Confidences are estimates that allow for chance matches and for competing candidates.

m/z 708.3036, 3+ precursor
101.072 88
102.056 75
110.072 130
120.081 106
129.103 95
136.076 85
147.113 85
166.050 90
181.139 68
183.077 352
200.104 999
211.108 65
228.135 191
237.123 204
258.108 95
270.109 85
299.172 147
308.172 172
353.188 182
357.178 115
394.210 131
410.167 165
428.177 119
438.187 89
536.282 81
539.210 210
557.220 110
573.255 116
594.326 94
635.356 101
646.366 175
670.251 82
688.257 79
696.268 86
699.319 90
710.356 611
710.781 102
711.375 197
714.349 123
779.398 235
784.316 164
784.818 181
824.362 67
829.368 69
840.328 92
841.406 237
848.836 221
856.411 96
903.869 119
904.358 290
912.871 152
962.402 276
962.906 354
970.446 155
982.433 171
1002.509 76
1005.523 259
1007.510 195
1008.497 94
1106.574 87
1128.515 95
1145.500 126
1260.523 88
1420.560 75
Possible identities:
1. AQVQEFC(cam)DYGTKEEC(cam)MK: 99%
Modifications: carbamidomethylation on C7 and carbamidomethylation on C15
Elemental formula: C88H135N23O32S3
Theoretical neutral mass: 2121.8806 Da
Protein match: N(6)-adenosine-methyltransferase catalytic subunit METTL3 (METTL3, Q86U44)
Protein positions: 270-286
Measured neutral mass: 2121.889 Da
Fragment annotation: 200.104 -> b2, 962.906 -> y15++ 13C, 183.077 -> b2-NH3, 904.358 -> y14-NH3++, 962.402 -> y15++, 848.836 -> y13++, 784.818 -> y12++ 13C, 982.433 -> y8, 784.316 -> y12++, 912.871 -> y14++, 299.172 -> b3, 1145.500 -> y9, 903.869 -> y14-H2O++, 573.255 -> y9++, 357.178 -> internal-VQE, 120.081 -> F immonium, 710.781 -> y11++, 129.103 -> y1-H2O, 840.328 -> y13-NH3++, 438.187 -> y3, 101.072 -> Q immonium, 1260.523 -> y10, 696.268 -> y5, 147.113 -> y1, 136.076 -> Y immonium, 102.056 -> E immonium, 1420.560 -> y11, 824.362 -> y6

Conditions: The sample originates from Homo sapiens. Protein digestion was performed with trypsin. How were the ions fragmented? By HCD.